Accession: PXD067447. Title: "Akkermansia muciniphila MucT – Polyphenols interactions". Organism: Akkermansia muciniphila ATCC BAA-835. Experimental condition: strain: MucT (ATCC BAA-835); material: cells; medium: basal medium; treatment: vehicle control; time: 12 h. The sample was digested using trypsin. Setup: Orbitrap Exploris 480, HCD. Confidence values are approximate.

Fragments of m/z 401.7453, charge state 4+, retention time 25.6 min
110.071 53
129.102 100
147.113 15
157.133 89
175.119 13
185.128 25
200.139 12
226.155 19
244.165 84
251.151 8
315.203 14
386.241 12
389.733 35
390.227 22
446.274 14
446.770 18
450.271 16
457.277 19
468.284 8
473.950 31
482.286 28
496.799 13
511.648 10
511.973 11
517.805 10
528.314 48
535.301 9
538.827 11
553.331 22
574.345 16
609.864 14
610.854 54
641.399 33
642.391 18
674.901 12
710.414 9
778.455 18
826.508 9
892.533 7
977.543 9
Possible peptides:
#1 ALAKDLTLHIAAAAPK, almost certain, 99%
Elemental formula: C73H126N20O20 | Theoretical neutral mass: 1602.9457 Da | Precursor mass error: +4.0 ppm | Share of listed intensity explained: 85% | Taxon: Akkermansia muciniphila | Stretches of unproven order: D5-L6
Fragment matches: y1-18 (129.102), a2 (157.133), y2 (244.165), y12^2 (610.854), Imm-H (110.071), y6 (528.314), y8^2 (389.733), y7 (641.399), y14^3 (473.950), b9^2 (482.286), b2 (185.128), y5 (457.277), y2-18 (226.155), y8 (778.455), b11^2 (574.345), y13^3 (450.271), y1 (147.113), y3 (315.203), b12^2 (609.864), y9^2 (446.274), y10^2 (496.799), y4 (386.241), y13^2 (674.901), internal AK (200.139), b10^2 (538.827), y15^3 (511.648), b8 (826.508), y14^2 (710.414), internal LH (251.151)